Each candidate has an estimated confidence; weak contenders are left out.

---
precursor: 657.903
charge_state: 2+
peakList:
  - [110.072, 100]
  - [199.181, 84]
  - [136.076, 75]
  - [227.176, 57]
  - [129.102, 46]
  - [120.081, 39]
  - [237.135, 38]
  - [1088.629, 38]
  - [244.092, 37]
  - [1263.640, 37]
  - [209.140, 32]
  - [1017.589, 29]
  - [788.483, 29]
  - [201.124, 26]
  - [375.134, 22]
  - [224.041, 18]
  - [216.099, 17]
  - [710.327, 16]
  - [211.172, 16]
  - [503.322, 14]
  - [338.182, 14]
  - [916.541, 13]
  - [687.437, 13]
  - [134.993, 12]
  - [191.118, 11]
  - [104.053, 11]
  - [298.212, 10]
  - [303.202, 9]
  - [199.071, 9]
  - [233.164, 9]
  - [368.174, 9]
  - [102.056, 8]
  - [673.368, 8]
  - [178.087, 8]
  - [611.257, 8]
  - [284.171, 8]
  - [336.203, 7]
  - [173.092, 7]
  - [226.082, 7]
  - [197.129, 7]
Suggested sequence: LLATQTALSLGVK
Confidence: confident, 99%
Mods: none
Formula: C59H107N15O18
Monoisotopic mass: 1313.7919 Da
Matched intensity: 36%
Protein match: Glutamate 5-kinase 1 (proB, P39820)
Observed mass: 1313.791 Da
Residues whose order the peaks leave open: A7-L8, S9-L10, G11-K13
Annotation: 303.202 y(3)+, 503.322 y(5)+, 687.437 y(7)+, 788.483 y(8)+, 916.541 y(9)+, 1017.589 y(10)+, 1088.629 y(11)+, 227.176 b(2)+, 298.212 b(3)+, 129.102 y(1)-H2O+, 199.181 a(2)+

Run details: The sample was prepared from Bacillus subtilis subsp. subtilis str. 168. Recorded for this sample: strain: 168. For digestion, trypsin was used. The instrument used was Q Exactive.